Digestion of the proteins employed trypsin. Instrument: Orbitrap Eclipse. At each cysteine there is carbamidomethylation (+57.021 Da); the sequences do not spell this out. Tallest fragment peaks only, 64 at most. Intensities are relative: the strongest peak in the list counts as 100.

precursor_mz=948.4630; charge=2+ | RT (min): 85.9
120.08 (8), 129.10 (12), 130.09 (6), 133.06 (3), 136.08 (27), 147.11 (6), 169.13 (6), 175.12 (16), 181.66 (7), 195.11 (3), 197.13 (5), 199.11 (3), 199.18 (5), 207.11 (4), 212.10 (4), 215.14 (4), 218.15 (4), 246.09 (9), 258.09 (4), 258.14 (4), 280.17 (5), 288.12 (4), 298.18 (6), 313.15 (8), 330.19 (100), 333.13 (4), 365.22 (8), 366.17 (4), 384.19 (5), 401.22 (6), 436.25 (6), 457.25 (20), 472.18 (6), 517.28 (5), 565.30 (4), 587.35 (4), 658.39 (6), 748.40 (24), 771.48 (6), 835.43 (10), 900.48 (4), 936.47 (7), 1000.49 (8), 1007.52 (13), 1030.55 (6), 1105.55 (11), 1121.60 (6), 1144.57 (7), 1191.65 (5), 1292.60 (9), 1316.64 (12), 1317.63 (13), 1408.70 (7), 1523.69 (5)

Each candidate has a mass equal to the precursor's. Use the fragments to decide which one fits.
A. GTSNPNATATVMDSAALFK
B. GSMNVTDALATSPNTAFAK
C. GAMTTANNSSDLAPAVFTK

Select B (GSMNVTDALATSPNTAFAK). The b and y ions that match come to 1 for A, 9 for B and 1 for C.

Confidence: secure, 99%
Identified fragments:
147.11: y1
218.15: y2
365.22: y3
436.25: y4
748.40: y7
835.43: y8
936.47: y9
1007.52: y10
1191.65: y12
129.10: y1-H2O
130.09: y1-NH3
258.09: b3-H2O
472.18: b5-NH3
288.12: TDA internal
313.15: PNT internal
384.19: PNTA internal
120.08: imm(F)